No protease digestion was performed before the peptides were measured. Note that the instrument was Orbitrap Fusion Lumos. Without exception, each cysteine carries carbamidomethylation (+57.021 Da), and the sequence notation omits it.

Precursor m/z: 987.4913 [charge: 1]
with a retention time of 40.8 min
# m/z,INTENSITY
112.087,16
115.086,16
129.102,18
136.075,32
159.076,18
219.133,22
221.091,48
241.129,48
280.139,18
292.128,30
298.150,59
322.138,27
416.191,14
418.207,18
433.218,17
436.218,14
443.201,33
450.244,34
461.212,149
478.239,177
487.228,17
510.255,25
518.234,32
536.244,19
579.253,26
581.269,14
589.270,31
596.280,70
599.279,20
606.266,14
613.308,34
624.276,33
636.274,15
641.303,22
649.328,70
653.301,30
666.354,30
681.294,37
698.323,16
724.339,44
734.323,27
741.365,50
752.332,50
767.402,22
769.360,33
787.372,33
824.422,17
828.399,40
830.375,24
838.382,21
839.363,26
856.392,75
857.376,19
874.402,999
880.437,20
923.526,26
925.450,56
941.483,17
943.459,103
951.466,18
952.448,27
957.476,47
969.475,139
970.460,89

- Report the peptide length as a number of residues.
  Peptide length = 9 residues.

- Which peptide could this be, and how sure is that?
  YGTRYGASL, probability 99%

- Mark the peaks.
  {"b4": 478.24, "b4-NH3": 461.21, "precursor-H2O": 969.48, "precursor-NH3": 970.46, "b8": 856.39, "y6-NH3": 649.33, "b7-NH3": 752.33, "a7": 741.37, "b2": 221.09, "a8": 828.40, "b6-NH3": 681.29, "a4": 450.24, "a5": 613.31, "b5-NH3": 624.28, "b7": 769.36, "imm(Y)": 136.08, "int. YGA": 292.13, "y6": 666.35, "b3": 322.14, "b8-NH3": 839.36, "y5": 510.26, "b5": 641.30, "y2": 219.13, "y7": 767.40, "b8-H2O": 838.38, "y8": 824.42, "imm(R-NH3)": 112.09, "b6": 698.32}

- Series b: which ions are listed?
  b2, b3, b4, b5, b6, b7 and b8.

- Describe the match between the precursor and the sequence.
  The calculated value is m/z 987.4894, and the resulting error is +1.9 ppm.

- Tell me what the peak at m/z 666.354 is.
  The peak at m/z 666.354 is y6: the last 6 residues (RYGASL), charge 1+.